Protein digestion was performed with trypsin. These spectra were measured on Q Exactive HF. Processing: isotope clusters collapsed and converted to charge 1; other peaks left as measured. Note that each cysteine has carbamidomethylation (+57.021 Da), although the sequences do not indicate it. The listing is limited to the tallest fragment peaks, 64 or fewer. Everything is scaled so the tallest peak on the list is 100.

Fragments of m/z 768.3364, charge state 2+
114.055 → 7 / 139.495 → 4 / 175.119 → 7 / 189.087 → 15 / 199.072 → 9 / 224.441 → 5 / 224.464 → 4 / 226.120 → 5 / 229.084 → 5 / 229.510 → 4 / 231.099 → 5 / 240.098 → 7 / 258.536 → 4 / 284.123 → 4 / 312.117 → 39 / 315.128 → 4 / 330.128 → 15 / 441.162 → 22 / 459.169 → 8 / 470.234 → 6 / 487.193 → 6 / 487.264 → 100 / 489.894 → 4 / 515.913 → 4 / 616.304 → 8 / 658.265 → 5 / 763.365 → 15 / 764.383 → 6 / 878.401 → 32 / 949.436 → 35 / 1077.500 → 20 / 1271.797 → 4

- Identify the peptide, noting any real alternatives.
  * [Acetyl]-ADTEQADFEPQSR (confidence 99%)

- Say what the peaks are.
  b1 114.055 | y1 175.119 | int(PQ) 226.120 | b2 229.084 | int(TE) 231.099 | b3-H2O 312.117 | int(QAD) 315.128 | b3 330.128 | b4-H2O 441.162 | b4 459.169 | y4-NH3 470.234 | y4 487.264 | y5 616.304 | b6 658.265 | y6 763.365 | y7 878.401 | y8 949.436 | y9 1077.500